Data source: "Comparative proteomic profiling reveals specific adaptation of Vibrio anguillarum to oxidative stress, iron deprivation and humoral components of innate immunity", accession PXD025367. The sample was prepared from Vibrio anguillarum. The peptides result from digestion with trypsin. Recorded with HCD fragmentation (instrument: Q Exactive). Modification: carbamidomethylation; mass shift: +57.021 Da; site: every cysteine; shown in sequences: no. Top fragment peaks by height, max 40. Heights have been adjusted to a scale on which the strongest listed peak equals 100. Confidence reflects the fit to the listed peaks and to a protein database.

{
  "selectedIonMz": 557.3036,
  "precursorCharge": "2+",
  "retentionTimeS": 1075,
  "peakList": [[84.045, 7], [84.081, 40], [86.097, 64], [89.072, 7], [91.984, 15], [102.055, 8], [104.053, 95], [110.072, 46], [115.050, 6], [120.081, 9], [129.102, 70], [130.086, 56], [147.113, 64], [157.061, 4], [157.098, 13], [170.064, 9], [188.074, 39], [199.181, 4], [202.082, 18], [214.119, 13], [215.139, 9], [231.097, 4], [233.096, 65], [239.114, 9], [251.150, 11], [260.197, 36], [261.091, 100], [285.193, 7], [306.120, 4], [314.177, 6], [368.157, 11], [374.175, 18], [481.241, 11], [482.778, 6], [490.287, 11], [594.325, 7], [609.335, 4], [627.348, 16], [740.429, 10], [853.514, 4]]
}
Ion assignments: 147.113 = y1+ +K, 260.197 = y2+ +I, 490.287 = y4+ +TE, 627.348 = y5+ +H, 314.177 = y5++, 740.429 = y6+ +L, 853.514 = y7+ +L, 261.091 = b2+ +ME, 374.175 = b3+ +L, 129.102 = y1-H2O+, 130.086 = y1-NH3+, 609.335 = y5-H2O+, 482.778 = y8-H2O++, 233.096 = a2+, 231.097 = TE internal, 239.114 = HT internal, 251.150 = LH internal, 368.157 = HTE internal, 481.241 = LHTE internal, 84.045 = immonium E-H2O, 84.081 = immonium K-NH3, 86.097 = immonium L/I, 102.055 = immonium E, 104.053 = immonium M, 110.072 = immonium H
Candidate peptides:
1) MELLHTEIK 0.50
2) MEILHTEIK 0.50
Measured neutral mass: 1112.593 Da